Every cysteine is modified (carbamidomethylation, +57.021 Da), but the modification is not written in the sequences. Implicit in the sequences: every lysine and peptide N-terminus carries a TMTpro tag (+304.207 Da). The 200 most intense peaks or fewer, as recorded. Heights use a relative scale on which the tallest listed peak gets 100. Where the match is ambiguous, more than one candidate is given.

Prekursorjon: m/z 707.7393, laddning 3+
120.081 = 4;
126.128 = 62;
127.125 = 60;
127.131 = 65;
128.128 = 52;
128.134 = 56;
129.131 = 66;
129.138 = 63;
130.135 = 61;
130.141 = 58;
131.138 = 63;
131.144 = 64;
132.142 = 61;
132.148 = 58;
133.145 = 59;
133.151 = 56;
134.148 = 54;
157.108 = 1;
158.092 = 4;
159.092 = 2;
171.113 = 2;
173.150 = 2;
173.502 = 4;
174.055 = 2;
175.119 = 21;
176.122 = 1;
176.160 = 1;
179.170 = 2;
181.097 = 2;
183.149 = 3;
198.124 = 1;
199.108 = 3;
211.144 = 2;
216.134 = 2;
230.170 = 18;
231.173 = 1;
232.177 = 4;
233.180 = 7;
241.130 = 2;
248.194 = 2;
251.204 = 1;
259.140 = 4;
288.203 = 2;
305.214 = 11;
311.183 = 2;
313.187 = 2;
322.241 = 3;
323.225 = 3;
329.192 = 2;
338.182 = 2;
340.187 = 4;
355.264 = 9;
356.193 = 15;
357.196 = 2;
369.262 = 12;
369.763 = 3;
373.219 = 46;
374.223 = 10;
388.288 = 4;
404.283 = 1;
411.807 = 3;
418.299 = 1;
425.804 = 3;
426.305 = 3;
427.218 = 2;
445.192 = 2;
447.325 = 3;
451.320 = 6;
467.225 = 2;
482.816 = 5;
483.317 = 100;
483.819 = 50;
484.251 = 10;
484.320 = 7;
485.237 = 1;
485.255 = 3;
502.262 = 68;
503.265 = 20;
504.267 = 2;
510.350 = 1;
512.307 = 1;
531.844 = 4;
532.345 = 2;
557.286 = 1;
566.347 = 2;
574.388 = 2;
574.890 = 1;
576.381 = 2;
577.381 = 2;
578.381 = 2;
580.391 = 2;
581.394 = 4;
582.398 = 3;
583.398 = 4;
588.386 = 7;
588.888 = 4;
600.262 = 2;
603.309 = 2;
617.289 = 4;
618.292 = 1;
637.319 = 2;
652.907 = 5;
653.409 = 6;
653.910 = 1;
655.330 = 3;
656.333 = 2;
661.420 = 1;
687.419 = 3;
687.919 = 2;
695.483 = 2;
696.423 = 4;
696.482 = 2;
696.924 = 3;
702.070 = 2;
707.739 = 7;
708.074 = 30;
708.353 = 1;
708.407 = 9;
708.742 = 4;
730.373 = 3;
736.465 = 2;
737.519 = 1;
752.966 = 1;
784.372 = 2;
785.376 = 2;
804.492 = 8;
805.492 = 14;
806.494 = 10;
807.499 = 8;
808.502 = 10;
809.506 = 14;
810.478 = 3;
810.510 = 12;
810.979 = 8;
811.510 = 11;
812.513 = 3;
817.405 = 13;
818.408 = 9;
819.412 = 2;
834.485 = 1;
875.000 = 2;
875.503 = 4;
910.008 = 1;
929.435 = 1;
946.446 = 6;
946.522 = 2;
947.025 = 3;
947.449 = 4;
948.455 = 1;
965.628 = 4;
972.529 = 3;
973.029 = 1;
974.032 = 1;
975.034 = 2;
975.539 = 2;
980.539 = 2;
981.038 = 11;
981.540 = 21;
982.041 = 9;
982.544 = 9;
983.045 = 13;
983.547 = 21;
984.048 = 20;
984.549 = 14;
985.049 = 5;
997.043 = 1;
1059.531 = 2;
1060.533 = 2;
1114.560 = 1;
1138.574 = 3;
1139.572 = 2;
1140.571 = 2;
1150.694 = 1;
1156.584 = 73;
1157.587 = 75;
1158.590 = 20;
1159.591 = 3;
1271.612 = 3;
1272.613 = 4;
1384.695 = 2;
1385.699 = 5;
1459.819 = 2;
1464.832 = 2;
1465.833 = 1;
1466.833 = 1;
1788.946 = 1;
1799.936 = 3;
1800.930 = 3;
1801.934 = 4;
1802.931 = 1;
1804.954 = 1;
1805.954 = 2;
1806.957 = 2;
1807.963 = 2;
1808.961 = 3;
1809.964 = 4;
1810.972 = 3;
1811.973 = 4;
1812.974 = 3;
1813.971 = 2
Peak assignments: reporter at 126.128; reporter at 127.125; reporter at 127.131; reporter at 128.128; reporter at 128.134; reporter at 129.131; reporter at 129.138; reporter at 130.135; reporter at 130.141; reporter at 131.138; reporter at 131.144; reporter at 132.142; reporter at 132.148; reporter at 133.145; reporter at 133.151; reporter at 134.148; y1-H2O at 157.108; y1-NH3 at 158.092; PT-CO internal at 171.113; y1 at 175.119; y1 iso1 at 176.122; PT-H2O internal at 181.097; PL-CO internal at 183.149; PT internal at 199.108; PL internal at 211.144; y2-NH3 at 259.140; cleaved tag at 305.214; PLE internal at 340.187; y3-NH3 at 356.193; y3-NH3 iso1 at 357.196; b1++ at 369.262; b1++ iso1 at 369.763; y3 at 373.219; y3 iso1 at 374.223; b2++ at 425.804; b2++ iso1 at 426.305; PLES internal at 427.218; ESLD internal at 445.192; b3++ at 483.317; b3++ iso1 at 483.819; y4-H2O at 484.251; b3++ iso2 at 484.320; y4-NH3 at 485.237; y4-H2O iso1 at 485.255; y4 at 502.262; y4 iso1 at 503.265; y4 iso2 at 504.267; b4++ at 531.844; b4++ iso1 at 532.345; b5++ at 588.386; b5++ iso1 at 588.888; y5-NH3 at 600.262; y5 at 617.289; y5 iso1 at 618.292; b6++ at 652.907; b6++ iso1 at 653.409; b6++ iso2 at 653.910; PLESLD internal at 655.330; PLESLD internal iso1 at 656.333; b7-H2O++ at 687.419; b7-H2O++ iso1 at 687.919; b7++ at 696.423; b7++ iso1 at 696.924; p-NH3+++ at 702.070; p+++ at 707.739; y6 at 730.373; b1 at 737.519; b8++ at 752.966; b9++ at 810.478; y7 at 817.405; y7 iso1 at 818.408; y7 iso2 at 819.412; b10++ at 875.000; b10++ iso1 at 875.503; y8 at 946.446; y8 iso1 at 947.449; y8 iso2 at 948.455; b3 at 965.628; y9 at 1059.531; y9 iso1 at 1060.533; y10-H2O at 1138.574; y10-H2O iso1 at 1139.572; y10-H2O iso2 at 1140.571; y10 at 1156.584; y10 iso1 at 1157.587; y10 iso2 at 1158.590; y10 iso3 at 1159.591; y11 at 1271.612; y11 iso1 at 1272.613; y12 at 1384.695
Best match: KLDPLESLDEPTR
Certainty: confident, 99%
Other possibilities: none
Modified residues: only the fixed ones
Monoisotopic mass: 2120.1974 Da
Intensity explained: 78%
Cleavages seen: 11 of 12
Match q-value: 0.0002
Taxon: Rattus norvegicus

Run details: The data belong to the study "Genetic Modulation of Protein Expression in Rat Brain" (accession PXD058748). The sample was obtained from Rattus norvegicus. Conditions of this sample: material: whole brain. enzyme=trypsin. Acquired on Orbitrap Fusion with HCD.